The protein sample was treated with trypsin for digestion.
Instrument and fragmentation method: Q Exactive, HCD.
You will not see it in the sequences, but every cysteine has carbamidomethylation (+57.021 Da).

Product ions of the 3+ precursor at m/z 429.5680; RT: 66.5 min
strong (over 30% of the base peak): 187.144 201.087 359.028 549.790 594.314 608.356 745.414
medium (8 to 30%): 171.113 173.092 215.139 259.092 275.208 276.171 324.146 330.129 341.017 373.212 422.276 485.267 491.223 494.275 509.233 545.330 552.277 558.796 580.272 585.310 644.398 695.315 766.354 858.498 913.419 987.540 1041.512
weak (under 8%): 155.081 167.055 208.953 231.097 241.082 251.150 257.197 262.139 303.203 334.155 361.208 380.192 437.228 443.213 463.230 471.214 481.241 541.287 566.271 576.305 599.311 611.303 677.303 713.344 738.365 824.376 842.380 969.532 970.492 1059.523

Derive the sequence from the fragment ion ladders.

The precursor's neutral mass is 1285.682 Da, given m/z 429.5680 and charge 3+.

Stepping through the y ions from the C-terminus, beginning from water plus a proton (19.018):
y2 275.208: +256.190 = tentatively K + K
y3 422.276: +147.068 = F
y4 608.356: +186.080 = W
y5 745.414: +137.058 = H
y6 858.498: +113.084 = L/I
y7 987.540: +129.042 = E
Final y -> MH+: 299.15 = a gap, perhaps L/I + W

Sequence with mass gaps: {299.15}ELHWF{256.190}. Each L may be isoleucine.

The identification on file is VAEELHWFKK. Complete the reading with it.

- VAE: calculated 299.148, observed 299.15
- KK: calculated 256.190, observed 256.190
Its calculated mass is 1285.682 Da, and the precursor gives 1285.682.

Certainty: 0.99
Matched peaks:
mz,ion
275.208,y2
422.276,y3
608.356,y4
745.414,y5
373.212,y5^2
858.498,y6
987.540,y7
494.275,y7^2
558.796,y8^2
594.314,y9^2
171.113,b2
257.197,y2-18
969.532,y7-18
485.267,y7-18^2
549.790,y8-18^2
585.310,y9-18^2
173.092,internal AE-28
201.087,internal AE
231.097,internal EE-28
241.082,internal EE-18
251.150,internal LH
259.092,internal EE
276.171,internal FK
324.146,internal HW
330.129,internal AEE
334.155,internal WF
380.192,internal ELH
437.228,internal LHW
443.213,internal AEEL
471.214,internal HWF
509.233,internal EELH
566.271,internal ELHW
599.311,internal HWFK